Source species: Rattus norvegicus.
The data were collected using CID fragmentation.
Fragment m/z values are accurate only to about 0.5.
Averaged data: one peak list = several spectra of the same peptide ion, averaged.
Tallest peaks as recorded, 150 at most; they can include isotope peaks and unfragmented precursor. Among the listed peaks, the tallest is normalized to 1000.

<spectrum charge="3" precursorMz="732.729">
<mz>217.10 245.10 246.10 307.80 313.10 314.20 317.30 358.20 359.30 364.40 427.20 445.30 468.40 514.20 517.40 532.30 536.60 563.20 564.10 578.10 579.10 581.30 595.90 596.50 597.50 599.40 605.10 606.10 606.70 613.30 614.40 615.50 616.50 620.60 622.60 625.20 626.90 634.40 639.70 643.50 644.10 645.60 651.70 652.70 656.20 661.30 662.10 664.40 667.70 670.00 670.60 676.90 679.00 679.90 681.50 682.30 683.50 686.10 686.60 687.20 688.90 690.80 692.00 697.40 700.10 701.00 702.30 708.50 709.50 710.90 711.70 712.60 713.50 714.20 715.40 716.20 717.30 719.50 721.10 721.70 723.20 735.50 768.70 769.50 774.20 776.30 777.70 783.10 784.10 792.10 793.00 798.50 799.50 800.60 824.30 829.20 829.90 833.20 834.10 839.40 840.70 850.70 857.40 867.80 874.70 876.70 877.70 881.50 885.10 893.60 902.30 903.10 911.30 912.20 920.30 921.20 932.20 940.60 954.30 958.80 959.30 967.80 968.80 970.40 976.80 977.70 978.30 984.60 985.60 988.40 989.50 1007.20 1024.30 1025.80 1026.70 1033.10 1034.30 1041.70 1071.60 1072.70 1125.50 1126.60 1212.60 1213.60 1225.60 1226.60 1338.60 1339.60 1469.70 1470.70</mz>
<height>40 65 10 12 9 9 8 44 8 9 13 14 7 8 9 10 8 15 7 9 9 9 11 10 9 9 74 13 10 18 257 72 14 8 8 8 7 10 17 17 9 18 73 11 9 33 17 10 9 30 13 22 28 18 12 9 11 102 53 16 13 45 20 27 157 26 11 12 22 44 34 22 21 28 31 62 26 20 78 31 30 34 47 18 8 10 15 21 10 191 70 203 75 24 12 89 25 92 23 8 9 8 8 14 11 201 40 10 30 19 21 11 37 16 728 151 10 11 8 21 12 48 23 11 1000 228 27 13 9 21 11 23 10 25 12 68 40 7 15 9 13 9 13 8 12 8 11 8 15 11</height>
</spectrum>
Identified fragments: 614.40: y6, 798.50: y8 +AI, 605.10: y11^2 +HSW, 710.90: y13^2 +VL, 768.70: y14^2 +D, 833.20: y15^2 +E, 876.70: y16^2 +S, 920.30: y17^2 +S, 976.80: y18^2 +I, 1033.10: y19^2 +L, 245.10: b2 +ML, 358.20: b3 +I, 988.40: b9, 700.10: b12^2 +HSW, 735.50: b13^2 +A, 792.10: b14^2 +I, 1025.80: b19^2, 709.50: y7-H2O, 217.10: a2, 359.30: b3 M+1, 615.50: y6 M+1, 799.50: y8 M+1, 989.50: b9 M+1
Putative peptide: MLISSEDVLHSWAIPSLGLK
ID confidence: 99%
PTMs: none
Elemental formula: C100H162N24O29S
Monoisotopic mass: 2195.1660 Da
Explained intensity: 56%